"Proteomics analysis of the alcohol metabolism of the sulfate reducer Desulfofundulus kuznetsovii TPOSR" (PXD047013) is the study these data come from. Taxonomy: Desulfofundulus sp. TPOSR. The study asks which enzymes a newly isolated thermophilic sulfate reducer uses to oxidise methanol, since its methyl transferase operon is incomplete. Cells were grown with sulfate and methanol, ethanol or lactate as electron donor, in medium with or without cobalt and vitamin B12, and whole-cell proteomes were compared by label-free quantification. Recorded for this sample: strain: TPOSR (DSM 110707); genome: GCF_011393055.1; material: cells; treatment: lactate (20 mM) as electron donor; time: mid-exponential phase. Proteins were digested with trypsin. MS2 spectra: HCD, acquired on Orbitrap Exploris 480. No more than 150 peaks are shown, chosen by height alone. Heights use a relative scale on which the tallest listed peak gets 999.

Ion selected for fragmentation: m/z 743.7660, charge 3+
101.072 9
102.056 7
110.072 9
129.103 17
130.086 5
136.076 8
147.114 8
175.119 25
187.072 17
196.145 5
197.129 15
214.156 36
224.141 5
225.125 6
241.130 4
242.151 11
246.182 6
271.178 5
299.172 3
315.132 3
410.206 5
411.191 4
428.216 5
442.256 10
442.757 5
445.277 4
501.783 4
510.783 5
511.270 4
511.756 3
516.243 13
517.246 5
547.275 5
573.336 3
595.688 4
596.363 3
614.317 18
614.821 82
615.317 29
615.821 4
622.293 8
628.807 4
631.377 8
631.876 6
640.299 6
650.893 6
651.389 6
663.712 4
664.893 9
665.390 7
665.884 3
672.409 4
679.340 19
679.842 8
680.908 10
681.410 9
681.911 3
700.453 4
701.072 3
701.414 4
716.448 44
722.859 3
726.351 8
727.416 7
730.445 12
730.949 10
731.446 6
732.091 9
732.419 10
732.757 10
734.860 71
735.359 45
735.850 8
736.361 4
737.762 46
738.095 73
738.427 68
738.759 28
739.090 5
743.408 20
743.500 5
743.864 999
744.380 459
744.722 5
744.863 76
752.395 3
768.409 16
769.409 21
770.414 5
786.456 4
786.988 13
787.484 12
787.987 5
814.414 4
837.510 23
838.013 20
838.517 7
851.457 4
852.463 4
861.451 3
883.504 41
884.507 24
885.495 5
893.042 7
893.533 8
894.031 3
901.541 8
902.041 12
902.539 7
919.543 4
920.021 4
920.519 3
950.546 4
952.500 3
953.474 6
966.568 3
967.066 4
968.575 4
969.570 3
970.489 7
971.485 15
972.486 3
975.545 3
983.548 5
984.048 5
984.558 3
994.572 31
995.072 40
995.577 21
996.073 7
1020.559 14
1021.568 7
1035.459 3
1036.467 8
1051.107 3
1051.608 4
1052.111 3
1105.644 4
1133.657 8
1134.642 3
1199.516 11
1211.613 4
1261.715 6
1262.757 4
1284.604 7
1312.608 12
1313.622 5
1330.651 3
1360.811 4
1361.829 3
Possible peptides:
#1 QLGEQTLVVKLHPNVQAQVK, very strong, 99%
Modified residues: none
Calculated mass: 2228.2641 Da
Precursor mass error: +5.4 ppm
Bond coverage: 18 of 19
Protein: Large ribosomal subunit protein bL9 (rplI, A0A1M6D412)
Location: 123-142
Observed mass: 2228.276 Da
Order not fixed by the main ion series: A17-Q18
Interpreted peaks:
147.114,y1
246.182,y2
445.277,y4
573.336,y5
672.409,y6
786.456,y7
883.504,y8
442.256,y8^2+
1020.559,y9
510.783,y9^2+
1133.657,y10
631.377,y11^2+
1360.811,y12
680.908,y12^2+
730.445,y13^2+
786.988,y14^2+
837.510,y15^2+
901.541,y16^2+
994.572,y18^2+
1051.107,y19^2+
242.151,b2
299.172,b3
428.216,b4
129.103,y1-18
130.086,y1-17
224.141,b2-18
225.125,b2-17
410.206,b4-18
411.191,b4-17
640.299,b6-17
752.395,b7-18
851.457,b8-18
950.546,b9-18
596.363,b11-18^2+
664.893,b12-18^2+
920.021,b17-17^2+
983.548,b18-18^2+
101.072,a1
214.156,a2
271.178,a3
737.762,prec-18^3+
738.095,prec-17^3+
187.072,internal GE
315.132,internal GEQ
102.056,immonium E
110.072,immonium H
442.757,y8^2+ isotope
631.876,y11^2+ isotope
665.390,b12-18^2+ isotope
681.410,y12^2+ isotope
681.911,y12^2+ 2nd isotope
730.949,y13^2+ isotope
731.446,y13^2+ 2nd isotope
738.427,prec-17^3+ isotope
738.759,prec-17^3+ 2nd isotope
739.090,prec-17^3+ 3rd isotope
787.484,y14^2+ isotope
787.987,y14^2+ 2nd isotope
838.013,y15^2+ isotope
838.517,y15^2+ 2nd isotope
852.463,b8-18 isotope
884.507,y8 isotope
902.041,y16^2+ isotope
902.539,y16^2+ 2nd isotope
920.519,b17-17^2+ isotope
984.048,b18-18^2+ isotope
984.558,b18-18^2+ 2nd isotope
995.072,y18^2+ isotope
995.577,y18^2+ 2nd isotope
996.073,y18^2+ 3rd isotope
1021.568,y9 isotope
1051.608,y19^2+ isotope
1052.111,y19^2+ 2nd isotope